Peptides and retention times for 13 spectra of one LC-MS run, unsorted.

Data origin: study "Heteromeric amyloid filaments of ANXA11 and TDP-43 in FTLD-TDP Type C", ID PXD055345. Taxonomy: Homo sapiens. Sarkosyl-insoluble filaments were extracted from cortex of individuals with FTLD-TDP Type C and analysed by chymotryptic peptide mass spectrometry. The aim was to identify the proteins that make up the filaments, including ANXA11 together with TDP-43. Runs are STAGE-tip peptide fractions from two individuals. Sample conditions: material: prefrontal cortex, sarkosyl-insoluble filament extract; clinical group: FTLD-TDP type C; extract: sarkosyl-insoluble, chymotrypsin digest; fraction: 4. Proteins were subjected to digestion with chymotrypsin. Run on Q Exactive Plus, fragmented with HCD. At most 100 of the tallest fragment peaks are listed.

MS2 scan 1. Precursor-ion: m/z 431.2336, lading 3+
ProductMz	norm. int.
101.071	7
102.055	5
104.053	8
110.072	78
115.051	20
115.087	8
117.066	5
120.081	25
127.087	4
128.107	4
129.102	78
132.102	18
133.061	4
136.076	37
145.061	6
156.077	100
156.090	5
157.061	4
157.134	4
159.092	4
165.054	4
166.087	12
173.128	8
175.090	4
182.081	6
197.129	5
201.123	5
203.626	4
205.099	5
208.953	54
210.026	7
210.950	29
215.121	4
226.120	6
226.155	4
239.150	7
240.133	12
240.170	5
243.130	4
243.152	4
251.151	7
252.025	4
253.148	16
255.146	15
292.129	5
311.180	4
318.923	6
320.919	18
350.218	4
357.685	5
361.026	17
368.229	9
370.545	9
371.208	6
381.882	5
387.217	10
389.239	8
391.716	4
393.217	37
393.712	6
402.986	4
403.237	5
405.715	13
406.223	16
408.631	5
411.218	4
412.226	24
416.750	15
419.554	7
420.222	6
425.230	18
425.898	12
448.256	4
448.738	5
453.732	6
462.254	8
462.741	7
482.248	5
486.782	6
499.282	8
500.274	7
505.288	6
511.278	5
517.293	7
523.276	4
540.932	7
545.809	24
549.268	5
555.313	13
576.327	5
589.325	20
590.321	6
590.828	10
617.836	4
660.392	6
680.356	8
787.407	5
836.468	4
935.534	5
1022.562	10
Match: GGSGSRITAHLVH 0.99
Peak annotations:
156.08 y1
110.07 H immonium
393.22 y11^3
545.81 y10^2
412.23 y12^3
115.05 b2
589.33 y11^2
425.23 parent-H2O^3
253.15 y4^2
255.15 y2
368.23 y3
517.29 y9^2
453.73 b10-H2O^2
505.29 y4
787.41 b9
576.33 y5
617.84 y12^2
350.22 y3-H2O
RT (min): 26.4

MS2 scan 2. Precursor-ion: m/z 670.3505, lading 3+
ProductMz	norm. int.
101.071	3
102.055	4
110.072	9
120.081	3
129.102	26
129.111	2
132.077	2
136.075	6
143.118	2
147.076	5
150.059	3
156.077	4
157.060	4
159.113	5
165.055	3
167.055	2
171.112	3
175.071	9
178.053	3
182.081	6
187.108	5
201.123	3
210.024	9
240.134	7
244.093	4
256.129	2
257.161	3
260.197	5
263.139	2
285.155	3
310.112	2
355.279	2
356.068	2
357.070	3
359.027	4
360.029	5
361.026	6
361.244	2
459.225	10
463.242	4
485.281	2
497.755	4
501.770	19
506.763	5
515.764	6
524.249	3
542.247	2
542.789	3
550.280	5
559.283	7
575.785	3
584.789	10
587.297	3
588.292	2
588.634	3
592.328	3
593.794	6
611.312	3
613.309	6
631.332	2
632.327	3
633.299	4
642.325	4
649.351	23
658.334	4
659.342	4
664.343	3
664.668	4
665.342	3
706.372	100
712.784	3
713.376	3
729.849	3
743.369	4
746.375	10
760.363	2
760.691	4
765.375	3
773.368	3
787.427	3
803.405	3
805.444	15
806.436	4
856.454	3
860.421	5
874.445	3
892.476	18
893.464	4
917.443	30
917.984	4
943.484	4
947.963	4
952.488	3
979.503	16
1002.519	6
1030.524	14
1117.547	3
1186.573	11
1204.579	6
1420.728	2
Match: SSSSGRAIGGGLSSVGGGSSTIK 0.90
Peak annotations:
706.37 y8
917.44 b11
129.10 y1-H2O
649.35 y7
892.48 y10
979.50 y11
805.44 y9
1030.52 b12
1186.57 b14-H2O
746.38 b8
459.23 b11^2
175.07 b2
559.28 b13^2
1204.58 b14
515.76 b12^2
593.79 b14-H2O^2
159.11 int SV-CO
187.11 int SV
860.42 b10
260.20 y2
147.08 a2
506.76 b12-H2O^2
550.28 b13-H2O^2
244.09 b3-H2O
157.06 b2-H2O
917.98 y21^2
664.67 parent-NH3^3
633.30 b7
592.33 y6
1117.55 b13
632.33 y15^2
664.34 parent-H2O^3
803.41 b9
952.49 y22-H2O^2
171.11 int IG
787.43 y9-H2O
201.12 int LS
285.16 int IGGG
143.12 int IG-CO
361.24 y3
RT (min): 46.3

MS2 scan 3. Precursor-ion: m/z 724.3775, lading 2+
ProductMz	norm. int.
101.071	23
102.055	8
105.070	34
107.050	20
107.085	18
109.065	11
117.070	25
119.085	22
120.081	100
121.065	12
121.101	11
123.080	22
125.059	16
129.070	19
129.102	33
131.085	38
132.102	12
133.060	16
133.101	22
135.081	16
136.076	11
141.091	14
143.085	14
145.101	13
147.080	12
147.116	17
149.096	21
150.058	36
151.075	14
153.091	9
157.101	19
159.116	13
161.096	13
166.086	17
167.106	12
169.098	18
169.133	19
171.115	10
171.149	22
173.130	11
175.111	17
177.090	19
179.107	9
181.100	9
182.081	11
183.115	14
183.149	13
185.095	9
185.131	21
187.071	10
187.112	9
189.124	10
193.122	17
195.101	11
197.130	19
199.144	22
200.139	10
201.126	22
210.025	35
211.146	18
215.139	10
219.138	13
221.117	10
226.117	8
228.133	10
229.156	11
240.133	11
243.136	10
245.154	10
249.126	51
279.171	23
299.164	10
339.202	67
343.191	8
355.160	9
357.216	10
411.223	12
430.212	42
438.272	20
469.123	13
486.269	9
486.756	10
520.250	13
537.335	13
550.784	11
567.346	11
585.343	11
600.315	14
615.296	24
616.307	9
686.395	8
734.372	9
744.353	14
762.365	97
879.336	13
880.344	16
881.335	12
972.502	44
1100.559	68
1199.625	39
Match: KDEELFPLQVVM 0.99
Peak annotations:
120.08 F immonium
762.37 b6
1100.56 b9
339.20 int PLQ
249.13 y2
972.50 b8
430.21 b7^2
1199.63 b10
150.06 y1
615.30 b5
101.07 Q immonium
438.27 int PLQV
600.32 b10^2
744.35 b6-H2O
537.34 int PLQVV
550.78 b9^2
486.76 b8^2
355.16 b3-H2O
486.27 int FPLQ
734.37 a6
102.06 E immonium
226.12 b2-H2O
686.40 y6
RT (min): 97.7

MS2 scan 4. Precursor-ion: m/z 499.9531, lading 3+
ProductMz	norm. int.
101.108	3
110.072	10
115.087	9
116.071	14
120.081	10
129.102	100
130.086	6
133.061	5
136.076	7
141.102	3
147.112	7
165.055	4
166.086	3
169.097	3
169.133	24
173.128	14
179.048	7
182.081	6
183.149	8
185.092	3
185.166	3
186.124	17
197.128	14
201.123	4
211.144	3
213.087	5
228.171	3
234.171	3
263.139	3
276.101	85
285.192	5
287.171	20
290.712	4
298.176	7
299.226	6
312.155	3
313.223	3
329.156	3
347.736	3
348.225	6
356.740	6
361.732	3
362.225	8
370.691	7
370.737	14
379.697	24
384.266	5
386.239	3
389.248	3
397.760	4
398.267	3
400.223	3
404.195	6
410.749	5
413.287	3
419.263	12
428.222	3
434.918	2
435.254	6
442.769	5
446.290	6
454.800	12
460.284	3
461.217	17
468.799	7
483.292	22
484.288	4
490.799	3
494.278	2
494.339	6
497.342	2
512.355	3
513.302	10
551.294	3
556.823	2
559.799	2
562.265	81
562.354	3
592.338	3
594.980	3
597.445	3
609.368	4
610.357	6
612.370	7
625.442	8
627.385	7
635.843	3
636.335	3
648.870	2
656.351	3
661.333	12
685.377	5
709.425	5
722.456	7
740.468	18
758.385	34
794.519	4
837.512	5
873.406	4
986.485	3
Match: KVGKVIDPVTGKPC(cam) 0.99
Peak annotations:
276.10 y2
562.27 y5
758.39 y7
379.70 y7^2
169.13 int PV-CO
483.29 int PVTGK
287.17 int TGK
740.47 b7
461.22 y4
186.12 int GK
370.74 b7^2
197.13 int PV
173.13 int VT-CO
419.26 b8^2
661.33 y6
362.23 b7-NH3^2
625.44 b6
370.69 y7-H2O^2
179.05 y1
468.80 b9^2
722.46 b7-H2O
298.18 int PVT
404.20 y3
410.75 b8-NH3^2
213.09 int DP
685.38 y13^2
285.19 b3
837.51 b8
201.12 int VT
873.41 y8
512.36 b5
386.24 int VTGK
211.14 b2-NH3
228.17 b2
635.84 y12^2
185.09 int DP-CO
460.28 b9-NH3^2
313.22 b6^2
413.29 b4
312.16 int DPV
101.11 a1
361.73 b7-H2O^2
597.45 a6
494.28 parent-NH3^3
RT (min): 32.9

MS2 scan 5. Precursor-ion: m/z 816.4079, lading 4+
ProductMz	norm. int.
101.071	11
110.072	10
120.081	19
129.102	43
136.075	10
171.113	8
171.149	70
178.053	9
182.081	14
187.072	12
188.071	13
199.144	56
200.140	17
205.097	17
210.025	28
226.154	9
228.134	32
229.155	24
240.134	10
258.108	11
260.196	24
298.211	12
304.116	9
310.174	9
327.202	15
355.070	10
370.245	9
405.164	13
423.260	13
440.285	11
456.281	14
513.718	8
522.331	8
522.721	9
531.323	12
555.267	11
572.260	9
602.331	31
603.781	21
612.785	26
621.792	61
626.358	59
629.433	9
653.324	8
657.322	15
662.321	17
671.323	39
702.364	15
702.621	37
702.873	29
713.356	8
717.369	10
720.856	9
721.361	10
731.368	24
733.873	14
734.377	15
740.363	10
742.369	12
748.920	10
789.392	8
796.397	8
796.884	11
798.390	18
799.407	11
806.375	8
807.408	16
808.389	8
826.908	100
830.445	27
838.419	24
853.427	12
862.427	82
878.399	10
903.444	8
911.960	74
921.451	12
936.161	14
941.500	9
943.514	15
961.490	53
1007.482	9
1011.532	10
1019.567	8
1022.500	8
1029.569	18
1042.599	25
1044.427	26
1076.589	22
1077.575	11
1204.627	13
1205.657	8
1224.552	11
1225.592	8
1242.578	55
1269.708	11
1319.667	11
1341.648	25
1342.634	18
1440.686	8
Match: VVTAAHCGVTTSDVVVAGEFDQGSSSEKIQKL 0.99
Peak annotations:
826.91 y15^2
862.43 y16^2
911.96 y17^2
171.15 a2
621.79 b13^2
199.14 b2
1242.58 b13
961.49 y18^2
671.32 b14^2
228.13 int VAG
612.79 b13-H2O^2
1341.65 b14
838.42 b9
260.20 y2
1076.59 y10
120.08 F immonium
1342.63 y26^2
798.39 y14^2
662.32 b14-H2O^2
734.38 y13^2 iso1
327.20 int VVAG
733.87 y13^2
423.26 y7^2
187.07 int GE
298.21 int VVV
921.45 b28^3
853.43 y16-H2O^2
1224.55 b13-H2O
101.07 Q immonium
258.11 int AGE
1319.67 y12
555.27 b12-H2O^2
110.07 H immonium
721.36 b15^2 iso1
720.86 b15^2
304.12 int TSD
629.43 y5
370.25 y3-H2O
1019.57 y9
1022.50 b11-H2O
789.39 y14-H2O^2
171.11 int VA
903.44 y17-NH3^2
RT (min): 83.4

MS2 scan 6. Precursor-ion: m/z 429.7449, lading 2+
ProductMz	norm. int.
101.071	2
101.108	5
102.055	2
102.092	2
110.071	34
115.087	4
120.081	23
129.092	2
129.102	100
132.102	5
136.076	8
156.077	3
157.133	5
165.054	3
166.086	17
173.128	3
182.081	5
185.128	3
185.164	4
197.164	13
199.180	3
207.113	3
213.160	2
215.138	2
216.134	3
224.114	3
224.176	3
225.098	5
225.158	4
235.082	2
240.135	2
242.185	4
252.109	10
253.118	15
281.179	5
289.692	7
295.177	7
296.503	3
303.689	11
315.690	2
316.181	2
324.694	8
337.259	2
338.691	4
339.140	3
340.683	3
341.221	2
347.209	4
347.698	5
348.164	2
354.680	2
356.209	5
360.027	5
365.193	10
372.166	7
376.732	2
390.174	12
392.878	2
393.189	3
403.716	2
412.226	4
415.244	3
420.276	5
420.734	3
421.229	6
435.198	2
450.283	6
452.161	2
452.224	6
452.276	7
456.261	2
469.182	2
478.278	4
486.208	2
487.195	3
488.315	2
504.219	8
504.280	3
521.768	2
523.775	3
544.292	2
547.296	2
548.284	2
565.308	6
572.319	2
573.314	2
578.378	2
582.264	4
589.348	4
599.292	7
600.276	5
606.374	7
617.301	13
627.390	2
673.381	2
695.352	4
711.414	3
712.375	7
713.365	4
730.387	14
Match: KLINHSF 0.99
Peak annotations:
110.07 H immonium
120.08 F immonium
166.09 y1
253.12 y2
730.39 y6
617.30 y5
390.17 y3
303.69 b5^2
365.19 int INH
504.22 y4
712.38 y6-H2O
606.37 b5
599.29 y5-H2O
295.18 b5-NH3^2
372.17 y3-H2O
452.22 int INHS
421.23 parent-NH3^2
101.11 a1
600.28 y5-NH3
225.16 b2-NH3
338.69 b6-NH3^2
589.35 b5-NH3
478.28 int LINH
713.37 y6-NH3
242.19 b2
347.21 b6^2
339.14 int NHS
224.18 b2-H2O
487.20 y4-NH3
420.73 parent-H2O^2
486.21 y4-H2O
337.26 b3-H2O
578.38 a5
RT (min): 32.9

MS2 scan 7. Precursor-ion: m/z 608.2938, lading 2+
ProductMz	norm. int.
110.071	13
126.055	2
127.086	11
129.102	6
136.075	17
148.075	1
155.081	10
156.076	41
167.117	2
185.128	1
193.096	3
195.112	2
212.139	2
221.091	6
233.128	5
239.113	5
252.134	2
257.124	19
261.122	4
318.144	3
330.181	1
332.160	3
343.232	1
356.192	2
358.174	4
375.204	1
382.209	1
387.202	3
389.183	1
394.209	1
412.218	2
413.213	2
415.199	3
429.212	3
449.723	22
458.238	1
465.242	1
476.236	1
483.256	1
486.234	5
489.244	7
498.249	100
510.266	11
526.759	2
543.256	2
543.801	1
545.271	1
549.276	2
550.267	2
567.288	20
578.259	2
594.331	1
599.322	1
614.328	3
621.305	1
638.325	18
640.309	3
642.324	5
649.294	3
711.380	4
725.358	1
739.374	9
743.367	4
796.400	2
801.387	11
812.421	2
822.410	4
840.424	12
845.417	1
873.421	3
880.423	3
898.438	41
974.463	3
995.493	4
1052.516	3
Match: YGPPYAGPGVTH 0.99
Peak annotations:
498.25 y10^2
898.44 y9
156.08 y1
449.72 y9^2
567.29 y6
257.12 y2
638.33 y7
136.08 Y immonium
110.07 H immonium
801.39 y8
510.27 y5
127.09 int GP-CO
155.08 int GP
489.24 y10-H2O^2
221.09 b2
233.13 int PY-CO
239.11 y2-H2O
486.23 int PPYAG
261.12 int PY
358.17 int PPY
995.49 y10
429.21 int PPYA
387.20 a4
415.20 b4
318.14 b3
1052.52 y11
193.10 a2
649.29 b6
880.42 y9-H2O
332.16 int PYA
167.12 int PP-CO
195.11 int PP
526.76 y11^2
252.13 int GPP
549.28 y6-H2O
356.19 y3
543.26 int PYAGPG
578.26 b5
550.27 a5
413.21 y4
389.18 int PYAG
621.31 a6
RT (min): 46.5

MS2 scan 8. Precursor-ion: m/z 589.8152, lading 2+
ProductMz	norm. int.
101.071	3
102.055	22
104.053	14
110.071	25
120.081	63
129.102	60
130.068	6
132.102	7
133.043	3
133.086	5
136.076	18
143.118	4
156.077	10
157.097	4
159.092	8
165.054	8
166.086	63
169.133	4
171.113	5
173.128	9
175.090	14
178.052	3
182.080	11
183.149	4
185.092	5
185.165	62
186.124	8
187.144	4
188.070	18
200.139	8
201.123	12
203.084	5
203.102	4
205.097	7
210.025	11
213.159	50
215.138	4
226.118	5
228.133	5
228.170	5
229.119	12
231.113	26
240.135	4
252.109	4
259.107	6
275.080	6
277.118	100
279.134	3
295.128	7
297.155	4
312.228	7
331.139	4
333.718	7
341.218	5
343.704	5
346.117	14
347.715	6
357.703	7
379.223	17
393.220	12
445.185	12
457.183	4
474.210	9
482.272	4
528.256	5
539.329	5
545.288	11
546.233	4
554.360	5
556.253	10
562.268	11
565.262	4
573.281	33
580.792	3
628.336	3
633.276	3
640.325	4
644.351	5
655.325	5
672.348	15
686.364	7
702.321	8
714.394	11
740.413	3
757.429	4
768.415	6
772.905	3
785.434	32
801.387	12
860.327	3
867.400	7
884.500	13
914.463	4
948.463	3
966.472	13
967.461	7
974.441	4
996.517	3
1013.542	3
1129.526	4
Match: VLVKNC(cam)AVEF 0.99
Peak annotations:
277.12 y2-H2O
120.08 F immonium
166.09 y1
185.17 a2
213.16 b2
785.43 b7
102.06 E immonium
346.12 int NC(cam)A
884.50 b8
966.47 y8
229.12 int VE
445.19 int NC(cam)AV
201.12 int VE-CO
393.22 b7^2
714.39 b6
474.21 int KNC(cam)A
312.23 b3
867.40 y7
357.70 b6^2
295.13 y2
275.08 int NC(cam)
171.11 int AV
228.17 int VK
554.36 b5
143.12 int AV-CO
1013.54 b9
996.52 b9-NH3
948.46 y8-H2O
133.04 C(cam) immonium
RT (min): 68.4

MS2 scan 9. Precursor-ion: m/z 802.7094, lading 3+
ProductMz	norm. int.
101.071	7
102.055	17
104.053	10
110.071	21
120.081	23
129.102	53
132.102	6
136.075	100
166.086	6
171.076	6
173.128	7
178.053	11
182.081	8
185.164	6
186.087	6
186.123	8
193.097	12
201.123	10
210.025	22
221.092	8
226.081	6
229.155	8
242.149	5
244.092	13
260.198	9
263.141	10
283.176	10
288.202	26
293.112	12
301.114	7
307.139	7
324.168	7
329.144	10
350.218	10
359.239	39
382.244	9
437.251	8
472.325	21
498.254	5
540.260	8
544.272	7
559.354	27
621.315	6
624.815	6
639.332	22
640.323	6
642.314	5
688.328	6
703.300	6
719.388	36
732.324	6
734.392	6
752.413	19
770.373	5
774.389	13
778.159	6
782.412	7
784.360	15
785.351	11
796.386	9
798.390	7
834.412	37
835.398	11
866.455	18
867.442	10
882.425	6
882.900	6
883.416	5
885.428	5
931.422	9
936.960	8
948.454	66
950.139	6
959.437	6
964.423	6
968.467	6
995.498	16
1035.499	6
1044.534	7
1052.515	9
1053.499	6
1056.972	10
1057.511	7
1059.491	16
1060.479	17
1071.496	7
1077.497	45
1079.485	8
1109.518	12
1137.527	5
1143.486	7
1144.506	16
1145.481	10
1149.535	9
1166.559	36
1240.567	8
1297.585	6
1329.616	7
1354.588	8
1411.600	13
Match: IVHTGMLNEGGGYENDC(cam)SIARL 0.99
Peak annotations:
136.08 Y immonium
948.45 y8
1077.50 y9
359.24 y3
834.41 y7
1166.56 b12
719.39 y6
559.35 y5
288.20 y2
639.33 b6
472.33 y4
110.07 H immonium
752.41 b7
866.46 b8
102.06 E immonium
1060.48 y9-NH3
1059.49 y9-H2O
995.50 b9
244.09 int NE
193.10 int GY-CO
293.11 int YE
201.12 int SI
350.22 b3
104.05 M immonium
1052.52 b10
1149.54 b12-NH3
931.42 y8-NH3
1240.57 y10
221.09 int GY
1354.59 y12
173.13 int SI-CO
1329.62 b13
301.11 int NEG
1297.59 y11
132.10 y1
185.16 a2
226.08 int NE-H2O
734.39 b7-H2O
1035.50 b10-NH3
621.32 b6-H2O
498.25 b9^2
RT (min): 78.7

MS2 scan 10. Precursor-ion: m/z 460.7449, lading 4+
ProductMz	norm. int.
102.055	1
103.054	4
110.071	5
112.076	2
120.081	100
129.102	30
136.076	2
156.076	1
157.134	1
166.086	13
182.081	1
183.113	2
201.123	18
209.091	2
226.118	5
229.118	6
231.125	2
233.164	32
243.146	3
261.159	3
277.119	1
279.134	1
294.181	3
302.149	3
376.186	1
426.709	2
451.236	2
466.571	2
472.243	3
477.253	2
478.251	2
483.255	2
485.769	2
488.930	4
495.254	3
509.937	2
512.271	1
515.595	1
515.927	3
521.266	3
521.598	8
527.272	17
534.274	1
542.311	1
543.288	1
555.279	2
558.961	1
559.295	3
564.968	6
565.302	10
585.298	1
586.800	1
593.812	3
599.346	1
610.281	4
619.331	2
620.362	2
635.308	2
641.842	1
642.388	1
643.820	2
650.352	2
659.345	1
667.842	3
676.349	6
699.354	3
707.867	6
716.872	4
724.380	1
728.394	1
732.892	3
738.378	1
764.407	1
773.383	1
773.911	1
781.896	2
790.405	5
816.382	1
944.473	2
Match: FIDLNKKENKN(deam)SNKF 0.95
Peak annotations:
120.08 F immonium
233.16 a2
201.12 int ID-CO
527.27 y13^3
166.09 y1
565.30 y14^3 iso1
229.12 int ID
564.97 y14^3
707.87 b12-H2O^2
676.35 y11^2
790.41 y13^2
488.93 y12^3
716.87 b12^2
610.28 y5
243.15 b2-H2O
261.16 b2
294.18 y2
495.25 y4
667.84 y11-NH3^2
732.89 y12^2
485.77 b8-H2O^2
619.33 y10^2
781.90 y13-NH3^2
478.25 b12^3
451.24 y11^3
555.28 y9^2
426.71 y7^2
738.38 y6
585.30 b5-H2O
558.96 b14^3
102.06 E immonium
543.29 b9-NH3^2
724.38 y12-NH3^2
376.19 b3
RT (min): 37.9

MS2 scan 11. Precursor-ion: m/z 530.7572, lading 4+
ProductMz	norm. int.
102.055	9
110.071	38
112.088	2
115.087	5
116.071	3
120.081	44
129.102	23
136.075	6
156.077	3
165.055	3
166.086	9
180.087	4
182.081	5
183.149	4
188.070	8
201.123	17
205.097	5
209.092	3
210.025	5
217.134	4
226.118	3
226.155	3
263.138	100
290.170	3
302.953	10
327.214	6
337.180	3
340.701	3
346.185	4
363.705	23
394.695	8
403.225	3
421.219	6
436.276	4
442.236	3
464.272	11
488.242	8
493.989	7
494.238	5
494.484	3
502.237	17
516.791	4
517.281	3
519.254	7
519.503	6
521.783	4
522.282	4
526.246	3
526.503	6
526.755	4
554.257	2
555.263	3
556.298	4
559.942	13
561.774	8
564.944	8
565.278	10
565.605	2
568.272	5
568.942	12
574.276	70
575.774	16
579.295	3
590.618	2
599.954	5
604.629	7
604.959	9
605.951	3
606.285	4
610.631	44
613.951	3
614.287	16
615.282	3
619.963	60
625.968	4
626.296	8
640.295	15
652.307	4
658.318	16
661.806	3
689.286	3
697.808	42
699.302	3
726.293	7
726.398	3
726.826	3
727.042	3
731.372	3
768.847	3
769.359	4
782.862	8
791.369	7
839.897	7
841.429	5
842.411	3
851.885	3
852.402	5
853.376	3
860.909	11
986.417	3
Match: C(cam)RVTRDGSAFEDGLRHPF 0.99
Peak annotations:
263.14 y2
574.28 b15^3
619.96 b16^3
120.08 F immonium
697.81 b12^2
110.07 H immonium
363.71 y6^2
502.24 b9^2
201.12 int VT
575.77 b10^2
640.30 b11^2
568.94 y15^3
860.91 b15^2
464.27 int GLRH
166.09 y1
102.06 E immonium
394.70 b6^2
782.86 b14^2
526.50 parent-NH3^4
421.22 y7^2
327.21 int GLR
841.43 y7
852.40 b15-NH3^2
556.30 y4
652.31 b17^3
526.76 parent-NH3^4 iso1
726.40 y6
337.18 b5^2
112.09 R-NH3 immonium
RT (min): 60.9

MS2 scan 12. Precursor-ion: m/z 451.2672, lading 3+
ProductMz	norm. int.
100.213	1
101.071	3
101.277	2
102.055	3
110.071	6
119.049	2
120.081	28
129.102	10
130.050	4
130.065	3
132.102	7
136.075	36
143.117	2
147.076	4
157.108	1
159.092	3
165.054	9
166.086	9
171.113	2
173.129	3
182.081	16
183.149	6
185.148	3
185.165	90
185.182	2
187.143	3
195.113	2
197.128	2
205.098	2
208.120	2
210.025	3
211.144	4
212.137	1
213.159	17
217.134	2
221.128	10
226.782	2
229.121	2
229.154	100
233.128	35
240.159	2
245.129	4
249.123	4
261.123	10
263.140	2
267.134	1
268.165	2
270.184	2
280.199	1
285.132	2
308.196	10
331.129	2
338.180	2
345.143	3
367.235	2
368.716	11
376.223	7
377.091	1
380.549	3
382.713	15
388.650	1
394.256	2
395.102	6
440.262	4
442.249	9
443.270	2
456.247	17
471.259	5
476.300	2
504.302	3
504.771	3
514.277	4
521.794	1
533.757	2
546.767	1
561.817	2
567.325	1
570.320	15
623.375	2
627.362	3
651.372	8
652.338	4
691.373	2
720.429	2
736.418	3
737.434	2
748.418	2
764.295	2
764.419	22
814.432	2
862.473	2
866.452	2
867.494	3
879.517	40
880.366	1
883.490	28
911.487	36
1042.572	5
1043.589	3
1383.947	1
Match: LVPYPRIHFPL 0.99
Peak annotations:
229.15 y2
185.17 a2
879.52 y7
136.08 Y immonium
233.13 int PY-CO
120.08 F immonium
764.42 int PYPRIH
213.16 b2
261.12 int PY
651.37 int PRIHF
376.22 y3
132.10 y1
110.07 H immonium
1042.57 y8
245.13 int FP
211.14 y2-H2O
440.26 y7^2
514.28 int PYPR
380.55 y9^3
627.36 int PYPRI
504.30 int PRIH
217.13 int FP-CO
197.13 int VP
748.42 int PRIHFP
285.13 int HF
521.79 y8^2
RT (min): 95.2

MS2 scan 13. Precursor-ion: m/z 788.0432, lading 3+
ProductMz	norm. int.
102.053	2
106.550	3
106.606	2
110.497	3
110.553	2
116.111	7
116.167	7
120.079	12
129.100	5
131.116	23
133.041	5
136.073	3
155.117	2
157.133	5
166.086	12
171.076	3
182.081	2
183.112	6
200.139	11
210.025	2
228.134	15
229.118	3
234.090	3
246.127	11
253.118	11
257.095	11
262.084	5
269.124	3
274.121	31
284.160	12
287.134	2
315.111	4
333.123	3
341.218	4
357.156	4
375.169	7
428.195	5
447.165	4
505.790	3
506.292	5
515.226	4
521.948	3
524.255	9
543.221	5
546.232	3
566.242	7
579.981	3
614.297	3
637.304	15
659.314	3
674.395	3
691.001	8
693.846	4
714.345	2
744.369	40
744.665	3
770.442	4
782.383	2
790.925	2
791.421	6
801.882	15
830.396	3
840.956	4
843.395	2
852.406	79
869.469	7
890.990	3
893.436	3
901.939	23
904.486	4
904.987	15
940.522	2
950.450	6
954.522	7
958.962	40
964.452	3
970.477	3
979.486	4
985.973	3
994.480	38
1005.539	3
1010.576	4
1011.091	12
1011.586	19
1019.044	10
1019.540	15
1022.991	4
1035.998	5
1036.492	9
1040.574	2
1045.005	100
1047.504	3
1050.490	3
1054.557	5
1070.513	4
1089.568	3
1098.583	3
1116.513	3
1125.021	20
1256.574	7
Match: IC(cam)TANVTDTIPEPLRDRMEM 0.99
Peak annotations:
1045.01 y18^2
852.41 y14^2
958.96 y16^2
744.37 y12^2
994.48 y17^2
274.12 b2
901.94 y15^2
1125.02 y19^2
801.88 y13^2
637.30 y10^2
246.13 a2
1036.49 y18-NH3^2
524.26 y8^2
566.24 y4
1256.57 y10-NH3
375.17 b3
950.45 y7
543.22 b5-NH3
1036.00 y18-H2O^2
428.20 b4-H2O
262.08 int C(cam)T
357.16 b3-H2O
693.85 y11^2
315.11 int C(cam)TA-H2O
447.17 int C(cam)TAN
659.31 b6
1116.51 y19-NH3^2
234.09 int C(cam)T-CO
333.12 int C(cam)TA
1047.50 y8
985.97 y17-NH3^2
269.12 int TAN-H2O
102.05 E immonium
287.13 int TAN
843.40 y14-H2O^2
RT (min): 92.7